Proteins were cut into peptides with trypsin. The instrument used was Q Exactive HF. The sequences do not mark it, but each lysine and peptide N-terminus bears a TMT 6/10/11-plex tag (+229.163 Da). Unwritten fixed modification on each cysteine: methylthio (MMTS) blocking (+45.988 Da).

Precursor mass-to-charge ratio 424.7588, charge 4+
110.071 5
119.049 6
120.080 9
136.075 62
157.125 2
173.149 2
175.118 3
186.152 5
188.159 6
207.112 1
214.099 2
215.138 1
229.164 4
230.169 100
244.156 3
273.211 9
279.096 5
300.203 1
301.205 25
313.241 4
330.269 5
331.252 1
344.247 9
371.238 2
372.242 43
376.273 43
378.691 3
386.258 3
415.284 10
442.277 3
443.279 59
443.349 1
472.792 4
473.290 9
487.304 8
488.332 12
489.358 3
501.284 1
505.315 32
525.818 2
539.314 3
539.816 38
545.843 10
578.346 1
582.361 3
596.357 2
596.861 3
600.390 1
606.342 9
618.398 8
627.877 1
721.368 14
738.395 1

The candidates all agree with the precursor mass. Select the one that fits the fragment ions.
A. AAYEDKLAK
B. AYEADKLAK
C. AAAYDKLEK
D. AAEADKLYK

Answer: C
b and y ions matched to peaks: 3 for A, 2 for B, 12 for C and 4 for D.

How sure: firm
Annotated peaks: 230.169 (cleaved tag) | 136.075 (immonium Y) | 443.279 (b3) | 376.273 (y1) | 372.242 (b2) | 539.816 (b6(2+)) | 505.315 (y2) | 301.205 (b1) | 721.368 (b5) | 488.332 (y4(2+)) | 545.843 (y5(2+)) | 415.284 (a3) | 344.247 (a2) | 473.290 (internal DK) | 606.342 (b4) | 273.211 (a1) | 618.398 (y3) | 487.304 (y2-H2O) | 279.096 (internal YD) | 244.156 (y2-H2O(2+)) | 596.861 (b7(2+) iso1) | 596.357 (b7(2+)) | 578.346 (a4) | 600.390 (y3-H2O)